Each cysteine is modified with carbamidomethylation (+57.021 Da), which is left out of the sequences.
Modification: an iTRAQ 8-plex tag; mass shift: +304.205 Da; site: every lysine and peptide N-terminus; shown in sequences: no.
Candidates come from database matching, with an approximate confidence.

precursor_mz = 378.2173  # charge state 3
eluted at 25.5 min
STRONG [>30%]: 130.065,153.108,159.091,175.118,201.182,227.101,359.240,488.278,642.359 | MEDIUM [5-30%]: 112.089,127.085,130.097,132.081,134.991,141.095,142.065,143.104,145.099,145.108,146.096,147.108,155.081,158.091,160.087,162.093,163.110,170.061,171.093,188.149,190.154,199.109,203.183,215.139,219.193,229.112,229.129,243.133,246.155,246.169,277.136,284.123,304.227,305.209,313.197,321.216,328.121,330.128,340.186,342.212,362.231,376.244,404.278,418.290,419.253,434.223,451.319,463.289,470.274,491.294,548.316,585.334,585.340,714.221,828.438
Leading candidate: WGPELAR (prob. 0.99)
PTMs: only the fixed ones; Precursor mass error: -3.8 ppm; Share of listed intensity explained: 36%; Cleavages seen: 6 of 6; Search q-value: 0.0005
Fragment matches:
* 159.091 = imm(W)
* 175.118 = y1+
* 488.278 = y4+
* 359.240 = y3+
* 642.359 = y6+
* 229.129 = y2-NH3+
* 158.091 = y1-NH3+
* 585.334 = y5+
* 470.274 = y4-H2O+
* 284.123 = int. GPE
* 246.155 = y2+
* 342.212 = y3-NH3+
* 548.316 = b2+
* 491.294 = b1+
* 463.289 = a1+
* 340.186 = int. PEL

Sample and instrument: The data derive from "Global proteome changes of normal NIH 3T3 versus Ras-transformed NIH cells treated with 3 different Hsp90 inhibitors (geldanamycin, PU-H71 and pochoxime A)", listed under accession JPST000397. The sample was taken from Mus musculus. Sample conditions: material: cultured fibroblast cells; time: 24 h treatment; medium: DMEM with 10% fetal bovine serum; mixed in run: normal NIH-3T3 and Ras-transformed NIH-3T3 cells treated with vehicle (DMSO), geldanamycin, PU-H71 or pochoxime A. Proteolytic enzyme: trypsin. Instrument | TripleTOF 5600.